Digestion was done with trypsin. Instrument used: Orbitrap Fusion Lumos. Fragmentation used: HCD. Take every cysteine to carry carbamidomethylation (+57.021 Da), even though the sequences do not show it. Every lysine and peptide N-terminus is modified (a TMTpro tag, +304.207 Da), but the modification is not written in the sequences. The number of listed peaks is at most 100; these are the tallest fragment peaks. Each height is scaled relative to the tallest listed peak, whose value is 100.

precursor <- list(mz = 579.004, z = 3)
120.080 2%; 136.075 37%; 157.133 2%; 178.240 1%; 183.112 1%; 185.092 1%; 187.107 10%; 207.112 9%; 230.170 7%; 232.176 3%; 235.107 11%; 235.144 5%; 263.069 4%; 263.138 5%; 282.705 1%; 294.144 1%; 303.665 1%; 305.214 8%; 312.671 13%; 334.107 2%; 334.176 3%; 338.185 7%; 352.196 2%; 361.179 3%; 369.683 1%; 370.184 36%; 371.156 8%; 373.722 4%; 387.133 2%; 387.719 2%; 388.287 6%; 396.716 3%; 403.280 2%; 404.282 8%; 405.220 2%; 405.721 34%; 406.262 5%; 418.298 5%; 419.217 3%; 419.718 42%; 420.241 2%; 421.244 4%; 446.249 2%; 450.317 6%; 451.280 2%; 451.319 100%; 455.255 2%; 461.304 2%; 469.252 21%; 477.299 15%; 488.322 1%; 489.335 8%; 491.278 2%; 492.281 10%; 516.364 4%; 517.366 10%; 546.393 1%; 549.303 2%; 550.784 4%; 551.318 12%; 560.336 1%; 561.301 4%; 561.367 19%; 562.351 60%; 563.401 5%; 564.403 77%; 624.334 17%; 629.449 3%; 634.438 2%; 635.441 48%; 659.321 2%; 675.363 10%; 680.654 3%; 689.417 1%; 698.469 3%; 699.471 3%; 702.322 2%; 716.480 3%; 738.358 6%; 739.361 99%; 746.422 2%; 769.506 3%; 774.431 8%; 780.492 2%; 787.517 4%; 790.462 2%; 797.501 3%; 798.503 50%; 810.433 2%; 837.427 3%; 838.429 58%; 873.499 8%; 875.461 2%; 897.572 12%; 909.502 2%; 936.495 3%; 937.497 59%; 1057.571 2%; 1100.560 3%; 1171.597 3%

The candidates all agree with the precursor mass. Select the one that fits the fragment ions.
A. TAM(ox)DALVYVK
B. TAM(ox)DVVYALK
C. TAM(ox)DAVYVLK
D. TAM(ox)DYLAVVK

B (TAM(ox)DVVYALK).

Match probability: 99%
Fragment assignments:
136.08: imm. Y
207.11: int(YA-CO)
235.11: int(YA)
235.14: int(VY-CO)
263.07: int(M(ox)D)
263.14: int(VY)
282.71: y2++
305.21: tag ion
334.11: int(AM(ox)D)
334.18: int(VYA)
406.26: b1
420.24: y8+++
451.32: y1
477.30: b2
546.39: y2-H2O
560.34: b3-CH4SO
564.40: y2
624.33: b3
635.44: y3
675.36: b4-CH4SO
739.36: b4
774.43: b5-CH4SO
780.49: y4-H2O
798.50: y4
810.43: a5
838.43: b5
873.50: b6-CH4SO
897.57: y5
909.50: a6
937.50: b6
1100.56: b7
1171.60: b8